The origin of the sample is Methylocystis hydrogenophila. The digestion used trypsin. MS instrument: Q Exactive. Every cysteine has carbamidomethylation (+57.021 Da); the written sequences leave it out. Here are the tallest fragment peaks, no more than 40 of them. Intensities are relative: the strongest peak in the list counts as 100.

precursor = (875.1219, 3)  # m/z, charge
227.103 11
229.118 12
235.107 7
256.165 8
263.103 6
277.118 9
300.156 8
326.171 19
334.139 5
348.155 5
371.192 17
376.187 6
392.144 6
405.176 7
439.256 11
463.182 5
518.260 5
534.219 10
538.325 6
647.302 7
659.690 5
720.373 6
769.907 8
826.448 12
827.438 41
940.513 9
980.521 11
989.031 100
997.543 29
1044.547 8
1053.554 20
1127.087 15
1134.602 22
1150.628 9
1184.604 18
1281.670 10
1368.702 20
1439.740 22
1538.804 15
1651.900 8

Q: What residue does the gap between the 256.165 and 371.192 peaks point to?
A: Observed difference: 115.027. Matching residue: aspartate (D). Residue mass: 115.027.

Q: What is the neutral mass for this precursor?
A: The expression (m/z − 1.00728) × 3 evaluates to 2622.344 Da.

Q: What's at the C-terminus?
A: Arginine, written R.

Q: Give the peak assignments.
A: 227.10 [int EP], 229.12 [int LD], 235.11 [int SF], 256.17 [b3], 263.10 [int DF], 277.12 [int FE], 300.16 [int ALD], 326.17 [int PEV], 371.19 [b4], 376.19 [int LDF], 392.14 [int DFE], 439.26 [int PEVI], 518.26 [b5], 538.33 [int PEVIV], 647.30 [b6], 720.37 [y13++], 769.91 [y14++], 826.45 [y15++], 827.44 [y7], 940.51 [y8], 980.52 [y9-NH3], 989.03 [y18++], 997.54 [y9], 1044.55 [y19-H2O++], 1053.55 [y19++], 1127.09 [y20++], 1134.60 [y10], 1281.67 [y11], 1368.70 [y12], 1439.74 [y13], 1538.80 [y14], 1651.90 [y15]

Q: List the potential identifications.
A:
1) AALDFEPEVIVASFHGLPQAQIDR (99%)

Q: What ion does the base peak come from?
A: m/z 989.031 represents y18++, namely the last 18 residues (PEVIVASFHGLPQAQIDR), charge 2+.